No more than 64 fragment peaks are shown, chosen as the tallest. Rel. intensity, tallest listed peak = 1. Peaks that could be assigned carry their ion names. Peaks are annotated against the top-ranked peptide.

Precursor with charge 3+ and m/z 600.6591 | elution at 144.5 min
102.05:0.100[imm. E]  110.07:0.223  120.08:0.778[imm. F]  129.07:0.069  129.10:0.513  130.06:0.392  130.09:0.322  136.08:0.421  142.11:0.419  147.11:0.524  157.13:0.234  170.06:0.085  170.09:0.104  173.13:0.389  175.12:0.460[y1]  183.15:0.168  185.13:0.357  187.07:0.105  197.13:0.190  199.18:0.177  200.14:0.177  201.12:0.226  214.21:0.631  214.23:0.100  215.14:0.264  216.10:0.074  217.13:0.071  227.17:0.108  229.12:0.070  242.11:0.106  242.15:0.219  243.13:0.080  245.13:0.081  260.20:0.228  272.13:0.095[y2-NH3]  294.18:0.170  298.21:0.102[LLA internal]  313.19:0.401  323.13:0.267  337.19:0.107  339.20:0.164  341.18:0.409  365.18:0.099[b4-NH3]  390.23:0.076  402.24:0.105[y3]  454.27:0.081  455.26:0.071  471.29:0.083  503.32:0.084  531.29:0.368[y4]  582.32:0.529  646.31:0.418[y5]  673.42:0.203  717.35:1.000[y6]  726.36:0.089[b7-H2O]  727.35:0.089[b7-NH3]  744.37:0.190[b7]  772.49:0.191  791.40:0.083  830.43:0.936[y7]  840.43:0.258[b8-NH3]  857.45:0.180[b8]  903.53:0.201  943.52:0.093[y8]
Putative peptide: QGPVFTNLLLADEINR
Posterior probability: 99%
PTMs: none
Chemical formula: C80H130N22O25
Monoisotopic mass: 1798.9577 Da
Bond coverage: 8 of 15
Measured neutral mass: 1798.955 Da
Stretches of unproven order: Q1-N7, I14-N15

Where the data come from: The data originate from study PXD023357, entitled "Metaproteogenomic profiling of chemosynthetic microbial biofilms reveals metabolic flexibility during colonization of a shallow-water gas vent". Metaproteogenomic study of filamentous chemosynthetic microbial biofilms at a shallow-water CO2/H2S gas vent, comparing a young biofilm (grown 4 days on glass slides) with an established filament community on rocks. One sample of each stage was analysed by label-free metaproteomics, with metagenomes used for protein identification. Recorded for this sample: organism: microbial mat metagenome (Epsilon- and Gammaproteobacteria); material: filamentous microbial biofilm; setting: shallow-water marine gas vent, about 3 m depth; extract: total protein, Laemmli buffer and urea, in-gel trypsin digest; method: label-free nanoLC-MS/MS, C18, Q Exactive HF, data-dependent acquisition. The proteins had been digested by trypsin.